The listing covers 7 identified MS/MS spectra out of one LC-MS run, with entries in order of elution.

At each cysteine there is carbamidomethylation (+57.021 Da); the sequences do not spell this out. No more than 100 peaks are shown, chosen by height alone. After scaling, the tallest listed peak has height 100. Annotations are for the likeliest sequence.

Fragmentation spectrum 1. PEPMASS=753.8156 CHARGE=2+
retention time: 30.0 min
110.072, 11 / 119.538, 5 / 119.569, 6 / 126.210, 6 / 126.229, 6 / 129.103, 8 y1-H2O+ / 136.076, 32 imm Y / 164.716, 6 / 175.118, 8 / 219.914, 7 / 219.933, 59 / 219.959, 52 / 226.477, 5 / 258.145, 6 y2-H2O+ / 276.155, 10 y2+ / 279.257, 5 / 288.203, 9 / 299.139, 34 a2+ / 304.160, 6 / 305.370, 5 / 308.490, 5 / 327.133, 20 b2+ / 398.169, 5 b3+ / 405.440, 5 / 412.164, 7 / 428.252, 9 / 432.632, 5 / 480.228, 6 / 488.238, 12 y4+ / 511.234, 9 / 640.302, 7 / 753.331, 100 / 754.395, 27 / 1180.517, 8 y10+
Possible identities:
* YYAEM(+15.99)CGKPDEK | 90%
Chemical formula: C64H95N15O23S2
Precursor mass error: -0.0 ppm
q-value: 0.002
Source protein: AT28824p (Pgm2a, Q86NU8)
Organism: Drosophila melanogaster
Observed mass: 1505.617 Da
Order not fixed by the main ion series: E4-K8, P9-D10, E11-K12

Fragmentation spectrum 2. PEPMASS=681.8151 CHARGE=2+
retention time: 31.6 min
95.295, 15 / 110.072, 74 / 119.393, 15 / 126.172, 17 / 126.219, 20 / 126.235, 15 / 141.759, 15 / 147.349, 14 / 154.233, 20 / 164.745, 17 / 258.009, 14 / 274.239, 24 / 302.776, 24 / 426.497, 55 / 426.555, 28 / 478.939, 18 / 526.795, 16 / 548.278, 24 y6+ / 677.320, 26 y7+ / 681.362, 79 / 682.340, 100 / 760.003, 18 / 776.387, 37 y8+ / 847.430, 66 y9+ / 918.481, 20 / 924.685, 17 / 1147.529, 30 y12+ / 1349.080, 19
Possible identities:
* TNNDAAVEAAGSSR | 90%
Chemical formula: C52H87N19O24
Precursor mass error: -1.1 ppm
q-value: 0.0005
Source protein: Esterase CG5412 (CG5412, Q9VDL1)
Organism: Drosophila melanogaster
Observed mass: 1361.616 Da
Order not fixed by the main ion series: T1-N2, N3-A5, A9-R14

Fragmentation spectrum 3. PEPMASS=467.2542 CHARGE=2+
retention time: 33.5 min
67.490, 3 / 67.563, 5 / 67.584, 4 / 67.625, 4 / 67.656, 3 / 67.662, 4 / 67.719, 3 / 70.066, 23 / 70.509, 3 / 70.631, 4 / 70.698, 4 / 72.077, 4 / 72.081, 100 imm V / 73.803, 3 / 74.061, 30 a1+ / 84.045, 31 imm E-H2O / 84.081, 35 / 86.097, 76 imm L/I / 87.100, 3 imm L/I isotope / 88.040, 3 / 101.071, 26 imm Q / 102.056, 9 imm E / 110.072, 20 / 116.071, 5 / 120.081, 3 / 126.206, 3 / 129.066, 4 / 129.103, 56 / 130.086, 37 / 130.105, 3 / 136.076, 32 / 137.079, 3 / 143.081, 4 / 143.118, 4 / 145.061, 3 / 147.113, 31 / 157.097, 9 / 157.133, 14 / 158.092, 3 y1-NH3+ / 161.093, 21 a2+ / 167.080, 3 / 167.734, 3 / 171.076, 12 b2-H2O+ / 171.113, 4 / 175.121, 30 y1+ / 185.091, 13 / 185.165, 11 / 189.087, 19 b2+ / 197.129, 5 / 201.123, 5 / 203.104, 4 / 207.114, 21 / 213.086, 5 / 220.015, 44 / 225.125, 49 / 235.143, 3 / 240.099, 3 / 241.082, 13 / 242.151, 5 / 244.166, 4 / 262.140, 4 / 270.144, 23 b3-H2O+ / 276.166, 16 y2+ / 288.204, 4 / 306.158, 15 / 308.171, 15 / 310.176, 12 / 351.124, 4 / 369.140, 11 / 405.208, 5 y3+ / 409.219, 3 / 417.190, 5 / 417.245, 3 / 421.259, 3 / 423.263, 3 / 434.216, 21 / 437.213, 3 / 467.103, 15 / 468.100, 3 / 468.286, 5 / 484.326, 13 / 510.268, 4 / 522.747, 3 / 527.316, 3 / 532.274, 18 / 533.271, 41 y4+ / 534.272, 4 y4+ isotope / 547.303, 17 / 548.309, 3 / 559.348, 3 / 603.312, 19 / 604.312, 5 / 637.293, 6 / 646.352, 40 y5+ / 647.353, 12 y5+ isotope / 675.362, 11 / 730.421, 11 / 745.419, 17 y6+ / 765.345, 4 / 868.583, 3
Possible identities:
* TSVLQETR | 99%
Chemical formula: C38H68N12O15
Precursor mass error: +1.2 ppm
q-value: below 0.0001
Observed mass: 932.494 Da
Order not fixed by the main ion series: T1-S2

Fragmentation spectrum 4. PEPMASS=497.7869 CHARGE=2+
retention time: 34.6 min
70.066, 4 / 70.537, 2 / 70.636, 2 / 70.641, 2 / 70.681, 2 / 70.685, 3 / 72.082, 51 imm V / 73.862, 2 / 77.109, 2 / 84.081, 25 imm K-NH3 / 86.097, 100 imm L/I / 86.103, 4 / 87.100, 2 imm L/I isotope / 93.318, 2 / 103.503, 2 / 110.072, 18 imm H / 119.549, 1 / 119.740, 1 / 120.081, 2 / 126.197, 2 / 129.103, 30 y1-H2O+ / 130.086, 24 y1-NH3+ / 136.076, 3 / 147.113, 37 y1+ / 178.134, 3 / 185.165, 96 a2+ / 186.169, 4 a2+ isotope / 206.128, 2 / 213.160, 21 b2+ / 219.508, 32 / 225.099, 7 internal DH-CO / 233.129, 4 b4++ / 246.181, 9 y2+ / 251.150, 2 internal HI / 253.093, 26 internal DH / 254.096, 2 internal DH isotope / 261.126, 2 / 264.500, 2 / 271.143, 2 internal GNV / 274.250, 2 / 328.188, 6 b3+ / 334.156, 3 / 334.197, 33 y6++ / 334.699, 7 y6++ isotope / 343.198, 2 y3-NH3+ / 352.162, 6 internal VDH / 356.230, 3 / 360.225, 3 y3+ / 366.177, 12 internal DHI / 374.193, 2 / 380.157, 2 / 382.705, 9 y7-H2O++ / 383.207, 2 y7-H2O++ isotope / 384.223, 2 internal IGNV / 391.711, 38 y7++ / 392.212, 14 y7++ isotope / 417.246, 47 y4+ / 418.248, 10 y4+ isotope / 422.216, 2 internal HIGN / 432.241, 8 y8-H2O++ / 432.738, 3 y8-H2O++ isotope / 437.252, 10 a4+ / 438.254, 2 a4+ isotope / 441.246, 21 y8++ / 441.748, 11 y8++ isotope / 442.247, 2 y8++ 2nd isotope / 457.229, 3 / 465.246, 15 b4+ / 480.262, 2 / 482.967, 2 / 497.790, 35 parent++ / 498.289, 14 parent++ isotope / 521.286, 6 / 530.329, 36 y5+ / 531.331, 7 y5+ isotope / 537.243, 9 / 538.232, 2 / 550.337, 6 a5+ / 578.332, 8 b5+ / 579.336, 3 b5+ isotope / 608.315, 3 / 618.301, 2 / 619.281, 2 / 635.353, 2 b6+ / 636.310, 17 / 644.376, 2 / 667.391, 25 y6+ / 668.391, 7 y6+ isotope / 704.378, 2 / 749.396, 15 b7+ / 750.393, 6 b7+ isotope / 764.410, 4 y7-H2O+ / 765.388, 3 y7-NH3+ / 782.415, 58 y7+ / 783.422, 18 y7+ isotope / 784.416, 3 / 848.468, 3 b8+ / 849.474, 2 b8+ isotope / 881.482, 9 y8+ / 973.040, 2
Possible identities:
* LVDHIGNVK | 99%
Chemical formula: C44H75N13O13
Precursor mass error: -1.5 ppm
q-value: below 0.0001
Source protein: MICOS complex subunit Mic60 (Mitofilin, P91928)
Organism: Drosophila melanogaster
Observed mass: 993.559 Da
Order not fixed by the main ion series: none

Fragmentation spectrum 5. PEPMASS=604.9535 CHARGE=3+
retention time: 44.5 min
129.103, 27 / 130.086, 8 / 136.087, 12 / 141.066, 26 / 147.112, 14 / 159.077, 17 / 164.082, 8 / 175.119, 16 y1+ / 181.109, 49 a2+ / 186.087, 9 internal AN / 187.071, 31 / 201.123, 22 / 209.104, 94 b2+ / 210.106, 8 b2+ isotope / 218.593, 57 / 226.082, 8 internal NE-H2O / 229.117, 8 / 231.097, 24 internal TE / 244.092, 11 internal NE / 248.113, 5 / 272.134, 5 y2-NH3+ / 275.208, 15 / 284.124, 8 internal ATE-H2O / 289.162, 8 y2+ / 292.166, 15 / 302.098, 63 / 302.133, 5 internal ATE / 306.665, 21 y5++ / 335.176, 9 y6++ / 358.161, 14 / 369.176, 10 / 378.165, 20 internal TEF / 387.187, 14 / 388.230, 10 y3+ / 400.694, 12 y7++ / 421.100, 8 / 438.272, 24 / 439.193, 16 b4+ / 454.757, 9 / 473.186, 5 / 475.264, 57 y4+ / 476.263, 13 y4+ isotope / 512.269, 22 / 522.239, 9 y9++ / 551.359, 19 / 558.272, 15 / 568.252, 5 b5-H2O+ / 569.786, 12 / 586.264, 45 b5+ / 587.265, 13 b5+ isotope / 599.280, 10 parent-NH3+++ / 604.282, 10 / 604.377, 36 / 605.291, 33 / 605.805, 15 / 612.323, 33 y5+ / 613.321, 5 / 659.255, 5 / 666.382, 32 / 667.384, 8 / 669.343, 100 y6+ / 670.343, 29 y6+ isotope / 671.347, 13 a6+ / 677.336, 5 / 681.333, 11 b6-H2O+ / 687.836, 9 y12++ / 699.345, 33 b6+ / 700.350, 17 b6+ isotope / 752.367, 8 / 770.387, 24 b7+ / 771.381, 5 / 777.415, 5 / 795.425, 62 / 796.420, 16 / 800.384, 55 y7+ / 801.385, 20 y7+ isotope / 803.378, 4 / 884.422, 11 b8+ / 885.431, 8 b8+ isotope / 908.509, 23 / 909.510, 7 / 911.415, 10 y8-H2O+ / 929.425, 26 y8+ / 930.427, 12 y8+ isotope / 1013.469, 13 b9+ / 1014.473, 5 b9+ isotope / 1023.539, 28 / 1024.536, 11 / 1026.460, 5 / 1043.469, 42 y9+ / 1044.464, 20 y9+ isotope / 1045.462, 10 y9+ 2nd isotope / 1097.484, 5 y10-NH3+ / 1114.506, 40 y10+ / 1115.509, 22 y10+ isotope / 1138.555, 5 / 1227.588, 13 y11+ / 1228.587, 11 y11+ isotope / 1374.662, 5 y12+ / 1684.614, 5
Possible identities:
* HATEFLANEMGHSVNR | 99%
Chemical formula: C76H117N25O25S
Precursor mass error: +0.7 ppm
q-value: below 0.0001
Source protein: Glycerol-3-phosphate dehydrogenase (Gpo1, Q7K569)
Organism: Drosophila melanogaster
Observed mass: 1811.839 Da
Order not fixed by the main ion series: H1-A2, T3-E4

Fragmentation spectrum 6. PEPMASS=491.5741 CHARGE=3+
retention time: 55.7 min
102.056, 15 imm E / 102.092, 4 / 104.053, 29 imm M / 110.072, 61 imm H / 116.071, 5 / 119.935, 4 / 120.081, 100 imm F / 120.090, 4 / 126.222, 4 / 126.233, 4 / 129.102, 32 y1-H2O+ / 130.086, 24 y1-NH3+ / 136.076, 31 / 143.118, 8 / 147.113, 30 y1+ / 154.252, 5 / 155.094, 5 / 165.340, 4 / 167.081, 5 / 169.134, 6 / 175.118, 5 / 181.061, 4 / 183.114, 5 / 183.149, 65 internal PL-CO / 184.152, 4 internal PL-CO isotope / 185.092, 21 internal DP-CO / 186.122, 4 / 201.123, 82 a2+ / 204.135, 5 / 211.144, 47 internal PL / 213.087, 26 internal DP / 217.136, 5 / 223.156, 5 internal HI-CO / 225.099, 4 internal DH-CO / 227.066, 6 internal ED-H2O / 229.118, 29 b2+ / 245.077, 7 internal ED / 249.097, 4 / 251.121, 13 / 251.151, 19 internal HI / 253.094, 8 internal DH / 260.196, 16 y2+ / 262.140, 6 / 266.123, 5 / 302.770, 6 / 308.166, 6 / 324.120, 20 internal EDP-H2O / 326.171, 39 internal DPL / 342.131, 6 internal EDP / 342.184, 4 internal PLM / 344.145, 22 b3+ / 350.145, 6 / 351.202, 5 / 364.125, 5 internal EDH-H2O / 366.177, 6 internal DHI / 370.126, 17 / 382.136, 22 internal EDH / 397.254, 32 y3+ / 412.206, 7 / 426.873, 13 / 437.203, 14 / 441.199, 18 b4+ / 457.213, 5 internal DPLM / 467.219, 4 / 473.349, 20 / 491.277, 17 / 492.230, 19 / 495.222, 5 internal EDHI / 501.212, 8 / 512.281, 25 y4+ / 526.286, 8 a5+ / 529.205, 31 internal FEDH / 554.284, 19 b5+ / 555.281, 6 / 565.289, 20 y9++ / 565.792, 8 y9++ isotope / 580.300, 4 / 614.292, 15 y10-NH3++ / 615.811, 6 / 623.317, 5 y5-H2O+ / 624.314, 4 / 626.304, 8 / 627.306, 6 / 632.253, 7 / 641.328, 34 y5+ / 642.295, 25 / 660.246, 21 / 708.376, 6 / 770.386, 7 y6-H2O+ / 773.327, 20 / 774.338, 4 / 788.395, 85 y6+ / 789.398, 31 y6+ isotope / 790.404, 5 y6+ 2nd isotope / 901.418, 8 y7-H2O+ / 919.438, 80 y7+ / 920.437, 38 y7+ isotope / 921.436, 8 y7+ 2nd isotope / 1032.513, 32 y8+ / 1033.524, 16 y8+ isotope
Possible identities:
* VEDPLMFEDHIK | 99%
Chemical formula: C66H101N15O21S
Precursor mass error: -0.8 ppm
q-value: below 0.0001
Source protein: Larval serum protein 1 beta chain (Lsp1beta, P11996)
Organism: Drosophila melanogaster
Observed mass: 1471.700 Da
Order not fixed by the main ion series: V1-E2

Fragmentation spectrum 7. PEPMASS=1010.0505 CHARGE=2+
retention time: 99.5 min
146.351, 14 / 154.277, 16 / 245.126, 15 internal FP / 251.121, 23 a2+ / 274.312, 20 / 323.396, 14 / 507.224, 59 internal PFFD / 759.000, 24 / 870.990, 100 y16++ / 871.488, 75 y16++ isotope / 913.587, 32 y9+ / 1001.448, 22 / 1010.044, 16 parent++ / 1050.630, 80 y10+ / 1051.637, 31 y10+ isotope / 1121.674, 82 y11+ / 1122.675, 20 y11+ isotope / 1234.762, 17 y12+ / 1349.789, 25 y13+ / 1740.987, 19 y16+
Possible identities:
* MFPFFDIAHSLLAALAVR | 90%
Chemical formula: C97H147N23O22S
Precursor mass error: +2.6 ppm
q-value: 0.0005
Source protein: GH25683p (Dmel\CG4239, Q9VXG9)
Organism: Drosophila melanogaster
Observed mass: 2018.086 Da
Order not fixed by the main ion series: M1-F2, P3-F5, S10-R18

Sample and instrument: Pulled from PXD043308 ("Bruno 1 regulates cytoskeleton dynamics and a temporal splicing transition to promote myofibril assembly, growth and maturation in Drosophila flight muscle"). Sample: Drosophila melanogaster. Conditions of this sample: material: flight muscle. The protease here was trypsin. Acquisition details: instrument Q Exactive HF, fragmentation HCD.